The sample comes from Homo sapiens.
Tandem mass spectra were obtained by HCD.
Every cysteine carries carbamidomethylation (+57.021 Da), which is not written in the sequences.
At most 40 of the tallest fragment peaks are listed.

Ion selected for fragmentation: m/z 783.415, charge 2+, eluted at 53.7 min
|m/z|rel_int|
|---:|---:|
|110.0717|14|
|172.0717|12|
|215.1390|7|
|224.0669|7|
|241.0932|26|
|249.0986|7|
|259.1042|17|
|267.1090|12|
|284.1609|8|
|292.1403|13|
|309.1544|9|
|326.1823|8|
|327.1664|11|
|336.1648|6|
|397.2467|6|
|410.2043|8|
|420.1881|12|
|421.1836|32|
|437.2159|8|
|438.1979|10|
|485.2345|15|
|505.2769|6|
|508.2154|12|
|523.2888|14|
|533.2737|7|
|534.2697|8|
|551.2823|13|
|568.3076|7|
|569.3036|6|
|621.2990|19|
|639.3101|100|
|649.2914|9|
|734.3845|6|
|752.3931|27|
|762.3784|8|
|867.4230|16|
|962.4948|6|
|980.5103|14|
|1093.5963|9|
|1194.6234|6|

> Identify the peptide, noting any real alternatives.
GNSLTLIDLPGHESL - firm

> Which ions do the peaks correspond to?
* 110.07 = imm(H)
* 172.07 = b2
* 215.14 = int LT
* 241.09 = b3-H2O
* 249.10 = int HE-H2O
* 259.10 = b3
* 267.11 = int HE
* 292.14 = int PGH
* 421.18 = int PGHE
* 485.23 = y4
* 508.22 = int PGHES
* 568.31 = b6-H2O
* 621.30 = y6-H2O
* 639.31 = y6
* 734.38 = y7-H2O
* 752.39 = y7
* 867.42 = y8
* 962.49 = y9-H2O
* 980.51 = y9
* 1093.60 = y10
* 1194.62 = y11

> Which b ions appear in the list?
b2 and b3.

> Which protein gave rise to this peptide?
Signal recognition particle receptor subunit beta (SRPRB, Q9Y5M8), residues 110 to 124.